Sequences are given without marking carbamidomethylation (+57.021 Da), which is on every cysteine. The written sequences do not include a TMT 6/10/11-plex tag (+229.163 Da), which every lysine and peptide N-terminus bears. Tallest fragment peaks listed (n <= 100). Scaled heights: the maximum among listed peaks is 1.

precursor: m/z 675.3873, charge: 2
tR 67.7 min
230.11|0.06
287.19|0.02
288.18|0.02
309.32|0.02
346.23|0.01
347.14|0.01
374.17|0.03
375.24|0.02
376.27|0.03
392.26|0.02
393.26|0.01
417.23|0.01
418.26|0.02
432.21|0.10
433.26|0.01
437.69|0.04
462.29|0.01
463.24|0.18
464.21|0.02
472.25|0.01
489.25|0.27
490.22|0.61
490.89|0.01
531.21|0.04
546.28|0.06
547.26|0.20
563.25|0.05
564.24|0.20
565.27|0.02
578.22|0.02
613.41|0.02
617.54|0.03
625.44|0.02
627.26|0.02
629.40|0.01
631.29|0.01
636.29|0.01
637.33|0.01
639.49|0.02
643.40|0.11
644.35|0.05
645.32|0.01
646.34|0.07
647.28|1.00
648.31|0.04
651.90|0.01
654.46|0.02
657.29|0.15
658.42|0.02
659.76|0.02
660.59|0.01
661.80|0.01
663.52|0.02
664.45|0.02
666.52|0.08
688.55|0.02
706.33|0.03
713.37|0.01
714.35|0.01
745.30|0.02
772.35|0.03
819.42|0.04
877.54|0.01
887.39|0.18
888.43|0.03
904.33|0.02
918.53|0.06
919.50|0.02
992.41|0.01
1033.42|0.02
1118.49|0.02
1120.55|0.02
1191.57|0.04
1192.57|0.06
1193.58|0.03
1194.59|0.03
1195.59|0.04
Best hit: SDVLQDSK
Estimated probability: 90%
Runners-up: -
Mods: only the fixed ones
Calculated monoisotopic mass: 1348.7604 Da
Mass error: -0.3 ppm
Backbone bonds with an ion: 6 of 7
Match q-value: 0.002
Protein's organism: Mus musculus
Observed mass: 1348.760 Da
Residues whose order the peaks leave open: S1-D2
Annotated peaks:
- 376.27: y1
- 432.21: b2
- 433.26: b2 isotope
- 463.24: y2
- 464.21: y2 isotope
- 531.21: b3
- 578.22: y3
- 644.35: b4
- 645.32: b4 isotope
- 666.52: precursor-H2O^2
- 706.33: y4
- 772.35: b5
- 819.42: y5
- 887.39: b6
- 888.43: b6 isotope
- 918.53: y6
- 919.50: y6 isotope

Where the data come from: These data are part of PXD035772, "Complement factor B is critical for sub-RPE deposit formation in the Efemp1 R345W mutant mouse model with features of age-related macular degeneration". Origin (species): Mus musculus. Digestion was done with trypsin. For these measurements the instrument was Orbitrap Fusion Lumos and fragmentation was done by CID. Low-resolution MS/MS; allow 0.5 m/z on fragment masses.